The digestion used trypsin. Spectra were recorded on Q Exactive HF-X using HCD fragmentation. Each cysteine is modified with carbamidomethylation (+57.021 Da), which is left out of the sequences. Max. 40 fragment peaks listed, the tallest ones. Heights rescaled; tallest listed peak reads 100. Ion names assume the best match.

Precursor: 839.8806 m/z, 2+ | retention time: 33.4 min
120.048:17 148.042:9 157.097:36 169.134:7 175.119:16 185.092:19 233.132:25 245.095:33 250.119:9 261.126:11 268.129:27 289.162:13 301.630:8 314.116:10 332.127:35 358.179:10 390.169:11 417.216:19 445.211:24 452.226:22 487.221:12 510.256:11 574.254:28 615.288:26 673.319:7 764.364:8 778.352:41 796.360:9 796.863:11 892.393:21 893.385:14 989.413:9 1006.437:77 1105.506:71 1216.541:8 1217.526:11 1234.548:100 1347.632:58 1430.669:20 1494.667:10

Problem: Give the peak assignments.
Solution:
  157.097 a2
  175.119 y1
  185.092 b2
  233.132 int M(+15.99)I-CO
  245.095 int PM(+15.99)
  261.126 int M(+15.99)I
  268.129 b3-CH4SO
  289.162 y2
  314.116 b3-H2O
  332.127 b3
  358.179 int PM(+15.99)I
  390.169 int M(+15.99)IE
  417.216 a4
  445.211 b4
  452.226 y3
  487.221 int PM(+15.99)IE
  510.256 b5-CH4SO
  574.254 b5
  615.288 y4
  673.319 b6
  764.364 y12-CH4SO 2+
  778.352 y5
  796.360 y12 2+
  796.863 y12 2+ isotope
  892.393 y6
  989.413 y7-NH3
  1006.437 y7
  1105.506 y8
  1216.541 y9-H2O
  1217.526 y9-NH3
  1234.548 y9
  1347.632 y10
  1430.669 y11-CH4SO
  1494.667 y11

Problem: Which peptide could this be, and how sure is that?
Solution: SPM(+15.99)IEVNNYYYNR
P(correct): 99%

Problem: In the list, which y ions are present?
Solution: y1, y2, y3, y4, y5, y6, y7, y8, y9, y10, y11 and y12.

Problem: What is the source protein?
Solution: IZUMO1 receptor, JUNO L homeolog precursor (izumo1r.L, Q6GPF7), residues 61 to 73; the same sequence is also encoded elsewhere (other genes: 2).

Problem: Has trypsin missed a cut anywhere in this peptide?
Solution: No.